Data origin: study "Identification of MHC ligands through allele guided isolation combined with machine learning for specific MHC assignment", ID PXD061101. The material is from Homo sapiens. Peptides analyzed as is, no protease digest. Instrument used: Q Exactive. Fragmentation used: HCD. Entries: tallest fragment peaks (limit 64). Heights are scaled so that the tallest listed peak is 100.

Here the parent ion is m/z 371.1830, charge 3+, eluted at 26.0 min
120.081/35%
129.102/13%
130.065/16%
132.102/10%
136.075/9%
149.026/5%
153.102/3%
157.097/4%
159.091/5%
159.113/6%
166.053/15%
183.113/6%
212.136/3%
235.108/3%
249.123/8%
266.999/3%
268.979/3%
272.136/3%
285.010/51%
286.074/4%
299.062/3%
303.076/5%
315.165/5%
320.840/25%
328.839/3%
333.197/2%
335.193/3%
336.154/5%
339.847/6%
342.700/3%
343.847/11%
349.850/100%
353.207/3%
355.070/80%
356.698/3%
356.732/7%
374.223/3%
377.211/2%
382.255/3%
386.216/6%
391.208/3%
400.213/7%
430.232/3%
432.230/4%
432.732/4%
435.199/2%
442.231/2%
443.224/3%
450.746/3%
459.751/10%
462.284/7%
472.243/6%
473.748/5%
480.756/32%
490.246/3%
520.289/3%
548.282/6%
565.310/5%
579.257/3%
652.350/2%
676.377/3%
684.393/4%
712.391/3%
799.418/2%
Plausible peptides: {"SPRKGWSFM(ox)": "85%"}
Modified residues: oxidation on M9; Molecular formula: C50H74N14O13S; Error: -0.8 ppm; Explained intensity: 33%; Bonds covered: 3 of 8; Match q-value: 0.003; Order not shown by the fragments: S1-W6
Fragment annotation:
120.081/35% "immonium F"
129.102/13% "unknown"
130.065/16% "unknown"
132.102/10% "unknown"
136.075/9% "unknown"
149.026/5% "unknown"
153.102/3% "unknown"
157.097/4% "a2"
159.091/5% "immonium W"
159.113/6% "unknown"
166.053/15% "y1"
183.113/6% "unknown"
212.136/3% "unknown"
235.108/3% "unknown"
249.123/8% "y2-64"
266.999/3% "unknown"
268.979/3% "unknown"
272.136/3% "unknown"
285.010/51% "unknown"
286.074/4% "unknown"
299.062/3% "unknown"
303.076/5% "unknown"
315.165/5% "unknown"
320.840/25% "unknown"
328.839/3% "unknown"
333.197/2% "unknown"
335.193/3% "unknown"
336.154/5% "y3-64"
339.847/6% "unknown"
342.700/3% "unknown"
343.847/11% "unknown"
349.850/100% "parent-64(3+)"
353.207/3% "unknown"
355.070/80% "unknown"
356.698/3% "b6(2+)"
356.732/7% "unknown"
374.223/3% "unknown"
377.211/2% "unknown"
382.255/3% "unknown"
386.216/6% "unknown"
391.208/3% "b7-18(2+)"
400.213/7% "b7(2+)"
430.232/3% "unknown"
432.230/4% "unknown"
432.732/4% "unknown"
435.199/2% "unknown"
442.231/2% "unknown"
443.224/3% "unknown"
450.746/3% "unknown"
459.751/10% "unknown"
462.284/7% "unknown"
472.243/6% "unknown"
473.748/5% "b8(2+)"
480.756/32% "unknown"
490.246/3% "unknown"
520.289/3% "unknown"
548.282/6% "unknown"
565.310/5% "unknown"
579.257/3% "y5-64"
652.350/2% "unknown"
676.377/3% "unknown"
684.393/4% "a6"
712.391/3% "b6"
799.418/2% "b7"